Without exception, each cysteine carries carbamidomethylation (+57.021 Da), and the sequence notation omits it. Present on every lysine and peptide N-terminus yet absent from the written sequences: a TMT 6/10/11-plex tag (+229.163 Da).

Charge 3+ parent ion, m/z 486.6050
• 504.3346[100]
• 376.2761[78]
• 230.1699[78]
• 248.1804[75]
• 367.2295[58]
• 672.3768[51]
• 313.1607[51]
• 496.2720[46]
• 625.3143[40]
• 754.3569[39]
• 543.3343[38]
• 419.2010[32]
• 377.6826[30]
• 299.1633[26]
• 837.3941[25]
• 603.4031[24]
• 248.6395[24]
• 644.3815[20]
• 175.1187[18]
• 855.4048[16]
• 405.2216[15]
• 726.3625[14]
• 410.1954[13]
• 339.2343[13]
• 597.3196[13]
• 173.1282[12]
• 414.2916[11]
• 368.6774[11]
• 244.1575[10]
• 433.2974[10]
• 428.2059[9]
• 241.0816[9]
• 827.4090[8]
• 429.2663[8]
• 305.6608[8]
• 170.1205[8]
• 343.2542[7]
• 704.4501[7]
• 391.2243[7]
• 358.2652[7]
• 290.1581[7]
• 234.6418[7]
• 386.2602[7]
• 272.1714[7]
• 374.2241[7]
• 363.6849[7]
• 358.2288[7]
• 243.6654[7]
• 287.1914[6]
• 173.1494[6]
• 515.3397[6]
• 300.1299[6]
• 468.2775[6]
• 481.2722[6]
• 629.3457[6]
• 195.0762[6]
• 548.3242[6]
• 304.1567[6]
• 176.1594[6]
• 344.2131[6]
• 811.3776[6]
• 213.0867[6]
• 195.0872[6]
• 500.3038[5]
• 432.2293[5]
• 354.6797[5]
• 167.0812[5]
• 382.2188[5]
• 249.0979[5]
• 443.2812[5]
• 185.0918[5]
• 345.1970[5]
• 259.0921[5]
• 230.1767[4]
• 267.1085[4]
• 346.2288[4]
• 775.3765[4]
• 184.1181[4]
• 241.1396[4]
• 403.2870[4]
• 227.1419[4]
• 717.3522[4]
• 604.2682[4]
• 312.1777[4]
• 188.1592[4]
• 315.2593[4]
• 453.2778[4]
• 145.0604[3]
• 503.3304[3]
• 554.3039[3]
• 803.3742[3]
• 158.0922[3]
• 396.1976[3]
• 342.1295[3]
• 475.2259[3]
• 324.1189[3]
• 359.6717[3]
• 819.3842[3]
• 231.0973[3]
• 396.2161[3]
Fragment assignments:
504.33 y2
376.28 y1
230.17 tag ion
367.23 b1
313.16 b3^2+
496.27 b2
625.31 b3
754.36 b4
419.20 b5-18^2+
377.68 b4^2+
837.39 b5-18
603.40 y3
248.64 b2^2+
855.40 b5
726.36 a4
339.23 a1
597.32 a3
368.68 b4-18^2+
244.16 y2-17^2+
428.21 b5^2+
241.08 int. EE-18
827.41 a5
704.45 y4
358.27 y1-18
468.28 a2
304.16 b3-18^2+
344.21 y4-17^2+
213.09 int. ET-18
259.09 int. EE
184.12 b1^2+
231.10 int. ET
Assignment: HEEETVQK
Match confidence: 0.99
Lower-ranked matches: none close
Chemical formula: C57[13C]8H106N14[15N]2O21
Calculated monoisotopic mass: 1456.7928 Da
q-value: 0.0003
Protein match: Rab3 GTPase-activating protein non-catalytic subunit (Rab3gap2, Q5U1Z0)

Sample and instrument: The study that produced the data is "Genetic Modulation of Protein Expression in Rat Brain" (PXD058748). The origin of the sample is Rattus norvegicus. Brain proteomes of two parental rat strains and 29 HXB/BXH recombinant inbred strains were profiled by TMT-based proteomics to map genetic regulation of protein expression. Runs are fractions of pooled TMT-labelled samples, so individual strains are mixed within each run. Conditions of this sample: material: whole brain. The digest was prepared with trypsin. Mass spectrometer: Orbitrap Fusion. Fragmentation method: HCD.